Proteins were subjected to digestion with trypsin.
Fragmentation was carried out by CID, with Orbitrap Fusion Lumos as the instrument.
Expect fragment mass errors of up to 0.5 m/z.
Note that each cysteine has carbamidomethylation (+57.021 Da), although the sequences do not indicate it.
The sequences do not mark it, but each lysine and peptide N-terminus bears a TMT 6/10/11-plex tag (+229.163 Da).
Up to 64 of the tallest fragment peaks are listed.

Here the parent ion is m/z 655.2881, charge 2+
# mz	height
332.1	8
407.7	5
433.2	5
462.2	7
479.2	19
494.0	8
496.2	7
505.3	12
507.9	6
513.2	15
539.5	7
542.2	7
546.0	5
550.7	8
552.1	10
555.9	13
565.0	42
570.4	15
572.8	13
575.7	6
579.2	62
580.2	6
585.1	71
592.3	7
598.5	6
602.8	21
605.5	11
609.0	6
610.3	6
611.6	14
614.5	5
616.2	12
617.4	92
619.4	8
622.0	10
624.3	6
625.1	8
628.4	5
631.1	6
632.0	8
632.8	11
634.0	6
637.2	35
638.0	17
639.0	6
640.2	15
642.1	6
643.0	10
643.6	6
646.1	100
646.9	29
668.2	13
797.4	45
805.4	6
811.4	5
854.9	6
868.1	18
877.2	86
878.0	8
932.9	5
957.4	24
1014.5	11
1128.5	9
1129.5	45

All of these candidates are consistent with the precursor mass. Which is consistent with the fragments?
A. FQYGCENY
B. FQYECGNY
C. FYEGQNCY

B, that is, FQYECGNY.

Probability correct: 99%
Labelled peaks: y4-17 at 496.2 | b2 at 505.3 | y4 at 513.2 | y5-18 at 624.3 | y5-17 at 625.1 | y5 at 642.1 | prec-18^2+ at 646.1 | b3 at 668.2 | b4 at 797.4 | y6 at 805.4 | b5 at 957.4 | b6 at 1014.5 | b7 at 1128.5